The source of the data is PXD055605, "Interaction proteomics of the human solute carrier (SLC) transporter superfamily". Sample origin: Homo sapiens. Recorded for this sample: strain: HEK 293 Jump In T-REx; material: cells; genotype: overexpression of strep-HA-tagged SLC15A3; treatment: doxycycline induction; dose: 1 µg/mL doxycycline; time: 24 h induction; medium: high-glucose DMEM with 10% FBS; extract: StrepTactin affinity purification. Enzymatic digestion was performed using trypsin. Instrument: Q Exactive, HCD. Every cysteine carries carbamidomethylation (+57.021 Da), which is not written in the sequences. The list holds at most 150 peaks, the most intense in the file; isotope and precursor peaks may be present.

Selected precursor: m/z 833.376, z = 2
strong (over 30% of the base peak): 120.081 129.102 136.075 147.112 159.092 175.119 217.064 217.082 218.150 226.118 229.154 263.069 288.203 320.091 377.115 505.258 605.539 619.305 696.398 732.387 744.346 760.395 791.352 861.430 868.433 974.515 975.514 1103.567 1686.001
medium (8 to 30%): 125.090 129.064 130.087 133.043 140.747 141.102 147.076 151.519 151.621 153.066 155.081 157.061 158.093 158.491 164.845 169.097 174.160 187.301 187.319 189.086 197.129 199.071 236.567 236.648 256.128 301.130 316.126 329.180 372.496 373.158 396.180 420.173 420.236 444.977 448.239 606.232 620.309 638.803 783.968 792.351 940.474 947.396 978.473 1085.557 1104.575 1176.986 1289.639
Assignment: M(ox)S(fo)GGWELELNGTEAK 0.75; or (fo)-M(ox)SGGWELELNGTEAK 0.15
Organism: Homo sapiens
Precursor neutral mass: 1664.737 Da
Annotation under the best match: [(129.10, "y1-18"), (130.09, "y1-17"), (147.11, "y1"), (159.09, "W immonium"), (199.07, "b2-64"), (218.15, "y2"), (263.07, "b2"), (301.13, "internal GGW"), (320.09, "b3"), (329.18, "y3-18"), (377.12, "b4"), (448.24, "y4"), (505.26, "y5"), (619.31, "y6"), (620.31, "y6 isotope"), (732.39, "y7"), (861.43, "y8"), (974.52, "y9"), (975.51, "y9 isotope"), (1085.56, "y10-18"), (1103.57, "y10"), (1104.58, "y10 isotope"), (1289.64, "y11")]